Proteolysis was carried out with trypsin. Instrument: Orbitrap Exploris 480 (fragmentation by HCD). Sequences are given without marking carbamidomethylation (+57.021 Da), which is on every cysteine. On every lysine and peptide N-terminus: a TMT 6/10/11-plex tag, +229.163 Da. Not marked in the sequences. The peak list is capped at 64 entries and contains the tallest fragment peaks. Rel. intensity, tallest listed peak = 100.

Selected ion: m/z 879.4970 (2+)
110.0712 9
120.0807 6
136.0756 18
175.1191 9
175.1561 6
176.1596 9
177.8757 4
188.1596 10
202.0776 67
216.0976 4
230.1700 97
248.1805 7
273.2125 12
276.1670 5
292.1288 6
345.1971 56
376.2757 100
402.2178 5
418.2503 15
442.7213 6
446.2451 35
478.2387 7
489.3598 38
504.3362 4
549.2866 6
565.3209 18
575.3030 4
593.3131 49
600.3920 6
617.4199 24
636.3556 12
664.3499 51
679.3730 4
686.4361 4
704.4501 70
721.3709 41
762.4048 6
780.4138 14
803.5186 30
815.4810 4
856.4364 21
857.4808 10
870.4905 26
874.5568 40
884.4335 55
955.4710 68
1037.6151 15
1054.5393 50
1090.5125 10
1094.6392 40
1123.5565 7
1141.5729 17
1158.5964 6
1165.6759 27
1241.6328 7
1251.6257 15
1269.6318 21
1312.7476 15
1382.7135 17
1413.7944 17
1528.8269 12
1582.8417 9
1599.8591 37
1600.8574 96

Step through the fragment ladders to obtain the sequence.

The precursor is at m/z 879.4970, its charge is 2+, and its neutral mass is 1756.979 Da.

Start at 19.018 (water plus a proton) and follow the y series from the C-terminus:
y1 376.2757: +357.2579 = K(+229.16)
y2 489.3598: +113.0841 = L/I
y3 617.4199: +128.0601 = Q
y4 704.4501: +87.0302 = S
y5 803.5186: +99.0685 = V
y6 874.5568: +71.0382 = A
y7 1037.6151: +163.0583 = Y
y8 1094.6392: +57.0241 = G
y9 1165.6759: +71.0367 = A
y10 1312.7476: +147.0717 = F
y11 1413.7944: +101.0468 = T
From the last y ion to the whole peptide (MH+): 344.19 = D with the terminal +229.16

b series (read from the N-terminus; start 1.007, a proton):
b1 345.1971: +344.1898 = D with the terminal +229.16
b2 446.2451: +101.0480 = T
b3 593.3131: +147.0680 = F
b4 664.3499: +71.0368 = A
b5 721.3709: +57.0210 = G
b6 884.4335: +163.0626 = Y
b7 955.4710: +71.0375 = A
b8 1054.5393: +99.0683 = V
b9 1141.5729: +87.0336 = S
b10 1269.6318: +128.0589 = Q
b11 1382.7135: +113.0817 = L/I
Remaining mass between the last b ion and MH+ - H2O: 357.26 = K(+229.16)

The peptide that matches is DTFAGYAVSQIK, with a calculated mass of 1756.977 Da. Note that the steps do not separate L from I.

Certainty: almost certain
Fragment matches:
F immonium: 120.0807
Y immonium: 136.0756
int SQ: 216.0976
tag ion: 230.1700
int AGY: 292.1288
b(1): 345.1971
y(1): 376.2757
a(2): 418.2503
b(2): 446.2451
y(2): 489.3598
a(3): 565.3209
b(3)-H2O: 575.3030
b(3): 593.3131
y(3)-NH3: 600.3920
y(3): 617.4199
a(4): 636.3556
b(4): 664.3499
y(4)-H2O: 686.4361
y(4): 704.4501
b(5): 721.3709
y(5): 803.5186
a(6): 856.4364
precursor-H2O 2+: 870.4905
y(6): 874.5568
b(6): 884.4335
b(7): 955.4710
y(7): 1037.6151
b(8): 1054.5393
y(8): 1094.6392
b(9)-H2O: 1123.5565
b(9): 1141.5729
y(9): 1165.6759
a(10): 1241.6328
b(10)-H2O: 1251.6257
b(10): 1269.6318
y(10): 1312.7476
b(11): 1382.7135
y(11): 1413.7944